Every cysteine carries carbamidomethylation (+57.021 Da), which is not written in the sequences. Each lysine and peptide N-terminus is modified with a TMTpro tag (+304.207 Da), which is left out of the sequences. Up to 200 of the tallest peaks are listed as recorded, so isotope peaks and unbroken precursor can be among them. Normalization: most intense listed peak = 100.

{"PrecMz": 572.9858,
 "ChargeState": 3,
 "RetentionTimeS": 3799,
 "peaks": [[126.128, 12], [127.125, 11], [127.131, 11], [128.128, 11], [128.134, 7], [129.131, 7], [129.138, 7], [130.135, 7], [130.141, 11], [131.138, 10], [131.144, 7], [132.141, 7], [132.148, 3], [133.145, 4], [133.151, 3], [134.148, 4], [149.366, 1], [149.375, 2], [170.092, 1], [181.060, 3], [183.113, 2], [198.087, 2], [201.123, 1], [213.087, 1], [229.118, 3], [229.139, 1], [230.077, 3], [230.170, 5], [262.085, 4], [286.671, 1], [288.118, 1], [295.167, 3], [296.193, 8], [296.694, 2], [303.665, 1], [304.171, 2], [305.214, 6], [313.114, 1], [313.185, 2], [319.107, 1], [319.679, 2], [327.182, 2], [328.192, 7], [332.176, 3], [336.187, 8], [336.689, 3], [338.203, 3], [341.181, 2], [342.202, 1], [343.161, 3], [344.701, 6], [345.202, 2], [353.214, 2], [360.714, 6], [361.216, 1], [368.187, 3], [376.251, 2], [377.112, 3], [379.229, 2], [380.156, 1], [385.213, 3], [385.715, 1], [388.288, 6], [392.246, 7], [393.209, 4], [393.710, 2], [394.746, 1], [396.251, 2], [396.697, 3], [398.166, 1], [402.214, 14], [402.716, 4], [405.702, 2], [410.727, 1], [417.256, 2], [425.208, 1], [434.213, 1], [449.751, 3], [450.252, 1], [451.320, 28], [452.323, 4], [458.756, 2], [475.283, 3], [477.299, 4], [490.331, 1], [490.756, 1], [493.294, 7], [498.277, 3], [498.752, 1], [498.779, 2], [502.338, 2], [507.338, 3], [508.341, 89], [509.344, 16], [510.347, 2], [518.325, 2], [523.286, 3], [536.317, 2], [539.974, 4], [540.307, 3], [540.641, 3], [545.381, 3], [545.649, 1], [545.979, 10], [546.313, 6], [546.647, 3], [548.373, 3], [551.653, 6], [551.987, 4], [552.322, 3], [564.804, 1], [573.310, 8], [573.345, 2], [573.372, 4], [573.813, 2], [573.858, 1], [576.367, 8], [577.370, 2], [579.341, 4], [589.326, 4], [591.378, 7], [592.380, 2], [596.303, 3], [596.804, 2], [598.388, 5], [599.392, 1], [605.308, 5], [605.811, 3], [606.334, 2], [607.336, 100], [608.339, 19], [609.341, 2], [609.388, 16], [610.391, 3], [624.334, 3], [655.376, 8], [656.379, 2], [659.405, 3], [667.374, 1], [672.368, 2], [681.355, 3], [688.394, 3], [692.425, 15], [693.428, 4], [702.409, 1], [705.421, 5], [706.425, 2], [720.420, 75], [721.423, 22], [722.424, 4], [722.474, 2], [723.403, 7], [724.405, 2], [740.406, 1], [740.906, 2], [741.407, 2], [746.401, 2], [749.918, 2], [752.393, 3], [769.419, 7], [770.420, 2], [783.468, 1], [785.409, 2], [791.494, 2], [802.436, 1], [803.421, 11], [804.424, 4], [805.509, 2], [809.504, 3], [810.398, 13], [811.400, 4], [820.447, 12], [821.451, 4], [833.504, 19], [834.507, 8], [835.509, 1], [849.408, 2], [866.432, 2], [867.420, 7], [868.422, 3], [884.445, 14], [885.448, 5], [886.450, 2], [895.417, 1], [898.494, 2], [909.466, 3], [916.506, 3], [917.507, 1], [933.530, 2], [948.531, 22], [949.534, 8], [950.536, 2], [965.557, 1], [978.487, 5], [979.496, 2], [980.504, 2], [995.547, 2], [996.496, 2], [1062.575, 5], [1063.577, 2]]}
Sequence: STNILDNM(ox)GK, probability 0.99
Elemental formula: C60[13C]14H127N15[15N]4O24S | Calculated monoisotopic mass: 1715.9373 Da | Matched intensity: 68% | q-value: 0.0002 | From protein: WD repeat and HMG-box DNA-binding protein 1 (WDHD1, O75717) | Protein positions: 932-941 | Organism: Homo sapiens | Measured neutral mass: 1715.936 Da
Fragment matches:
b3 607.34
y2 508.34
b4 720.42
y1 451.32
b6 948.53
b4+i 721.42
b3+i 608.34
b5 833.50
y2+i 509.34
a4 692.43
y5 884.45
reporter ion 126.13
y5-CH4SO 820.45
reporter ion 130.14
reporter ion 127.13
reporter ion 128.13
reporter ion 127.13
reporter ion 131.14
y3 655.38
b6+i 949.53
b5+i 834.51
y3-CH4SO(2+) 296.19
reporter ion 132.14
reporter ion 131.14
reporter ion 130.14
y4 769.42
y5-NH3 867.42
y3(2+) 328.19
reporter ion 128.13
y3-CH4SO 591.38
b2 493.29
reporter ion 129.14
reporter ion 129.13
b1 392.25
p-CH4SO(3+) 551.65
intact tag 305.21
y4-CH4SO 705.42
y5+i 885.45
b7 1062.58
reporter ion 133.15
a4+i 693.43
y5-CH4SO+i 821.45
reporter ion 134.15
y1+i 452.32
p-CH4SO(3+)+i 551.99
int. NM(ox) 262.09
a3 579.34
b3-H2O 589.33
b4+2i 722.42
reporter ion 133.15
y5-NH3+i 868.42
p-CH4SO(3+)+2i 552.32
int. DN 230.08
y4(2+) 385.21
reporter ion 132.15
b2-H2O 475.28
int. LDN 343.16
int. LD 229.12
int. DNM(ox) 377.11
y4-NH3 752.39
b3+2i 609.34
b6+2i 950.54
a5 805.51
y3+i 656.38
y3-CH4SO(2+)+i 296.69
y4-CH4SO(2+) 353.21
y3-NH3(2+) 319.68
y4+i 770.42
b7+i 1063.58
y6-NH3 980.50
y6-CH4SO 933.53
y5-H2O 866.43
y2+2i 510.35
y4-CH4SO+i 706.43
y3-CH4SO+i 592.38
y5+2i 886.45
y5-NH3(2+) 434.21
y6-NH3(2+) 490.76
int. LD-CO 201.12
b5+2i 835.51
y4(2+)+i 385.72
b4-H2O 702.41
int. ILD 342.20
y2-H2O 490.33
int. NM(ox)G 319.11

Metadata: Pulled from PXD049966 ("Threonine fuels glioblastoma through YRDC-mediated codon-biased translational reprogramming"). This sample is of Homo sapiens origin. Experimental condition: strain: GSC456; material: glioblastoma stem cells; health: glioblastoma; fraction: 04. The proteins were cleaved with trypsin. How were the spectra acquired? On Orbitrap Fusion Lumos, using HCD.